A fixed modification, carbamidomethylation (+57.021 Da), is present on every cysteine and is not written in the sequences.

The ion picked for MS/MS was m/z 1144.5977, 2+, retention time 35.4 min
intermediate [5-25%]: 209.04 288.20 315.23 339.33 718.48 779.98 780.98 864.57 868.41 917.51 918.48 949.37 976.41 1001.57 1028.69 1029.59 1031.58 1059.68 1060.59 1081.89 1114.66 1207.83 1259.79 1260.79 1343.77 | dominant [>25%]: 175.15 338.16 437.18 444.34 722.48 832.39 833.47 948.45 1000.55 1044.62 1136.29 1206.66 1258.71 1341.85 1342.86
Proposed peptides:
1) TVHVTATKEDGSKVEFDAVVR (confidence 90%)
Mods: none
Molecular formula: C99H162N28O34
Theoretical neutral mass: 2287.1808 Da
Mass error: +0.0 ppm
Bonds covered: 5 of 20
Protein match: Aconitate hydratase A (acnA, A0QX20)
Precursor neutral mass: 2287.181 Da
Order not shown by the fragments: T1-H3, T5-D10, G11-D17, A18-V20
Fragment assignments:
- 175.15: y1
- 338.16: b3
- 437.18: b4
- 444.34: y4
- 917.51: y8-NH3 or y17-H2O(2+)
- 1044.62: y19(2+) or y9-H2O
- 1206.66: y11
- 1207.83: y11 isotope

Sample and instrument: Sample source (organism): Mycolicibacterium smegmatis. The sample was digested using trypsin. Recorded on Orbitrap Fusion. Fragments were measured at unit resolution, so match them within 0.5 m/z.